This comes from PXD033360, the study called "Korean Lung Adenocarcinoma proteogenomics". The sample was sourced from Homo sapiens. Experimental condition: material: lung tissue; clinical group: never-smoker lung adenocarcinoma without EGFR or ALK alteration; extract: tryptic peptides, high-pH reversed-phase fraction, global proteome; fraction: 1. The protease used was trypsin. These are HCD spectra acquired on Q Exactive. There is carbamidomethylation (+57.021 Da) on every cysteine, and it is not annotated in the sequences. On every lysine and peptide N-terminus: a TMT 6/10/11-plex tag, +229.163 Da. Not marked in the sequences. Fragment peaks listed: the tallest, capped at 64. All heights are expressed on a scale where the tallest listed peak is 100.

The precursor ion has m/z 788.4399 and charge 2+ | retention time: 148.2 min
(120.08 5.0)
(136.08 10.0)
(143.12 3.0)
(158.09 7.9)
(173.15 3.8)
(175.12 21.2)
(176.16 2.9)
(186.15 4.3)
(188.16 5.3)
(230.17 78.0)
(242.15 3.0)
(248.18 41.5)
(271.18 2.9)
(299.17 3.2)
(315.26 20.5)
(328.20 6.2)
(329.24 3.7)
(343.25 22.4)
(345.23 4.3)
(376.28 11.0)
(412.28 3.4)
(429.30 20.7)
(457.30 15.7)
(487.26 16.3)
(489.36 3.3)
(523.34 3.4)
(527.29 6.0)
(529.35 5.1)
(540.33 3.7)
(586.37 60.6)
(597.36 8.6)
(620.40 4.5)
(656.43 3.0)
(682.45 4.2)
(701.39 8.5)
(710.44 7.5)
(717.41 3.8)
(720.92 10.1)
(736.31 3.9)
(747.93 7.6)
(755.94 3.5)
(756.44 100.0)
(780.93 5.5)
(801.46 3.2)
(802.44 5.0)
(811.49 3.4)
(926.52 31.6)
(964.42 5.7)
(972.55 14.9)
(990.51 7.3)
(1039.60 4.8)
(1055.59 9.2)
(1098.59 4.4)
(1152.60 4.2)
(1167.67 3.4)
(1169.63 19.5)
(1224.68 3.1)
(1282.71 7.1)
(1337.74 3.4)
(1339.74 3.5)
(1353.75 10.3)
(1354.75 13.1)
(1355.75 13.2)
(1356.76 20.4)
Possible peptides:
#1 LNM(ox)GITDLQGLR	almost certain
Chemical formula: C64[13C]4H119N18[15N]O21S
Monoisotopic mass: 1574.8653 Da
Error: -0.0 ppm
Cleavages seen: 8 of 11
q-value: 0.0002
Measured neutral mass: 1574.865 Da
Peak labels:
  756.44 parent-CH4SO(2+)
  230.17 intact tag
  586.37 y5
  926.52 b7-CH4SO
  343.25 b1
  175.12 y1
  429.30 a2
  315.26 a1
  1169.63 y11-CH4SO
  457.30 b2
  972.55 y9
  1055.59 y10-CH4SO
  597.36 b4-CH4SO
  701.39 y6
  158.09 y1-NH3
  710.44 b5-CH4SO
  990.51 b7
  328.20 y3-NH3
  802.44 y7
  1039.60 b8-CH4SO
  345.23 y3
  540.33 b3-CH4SO
  1167.67 b9-CH4SO
  811.49 b6-CH4SO
  299.17 int. LQG
  1224.68 b10-CH4SO
  242.15 int. LQ
  271.18 y2-NH3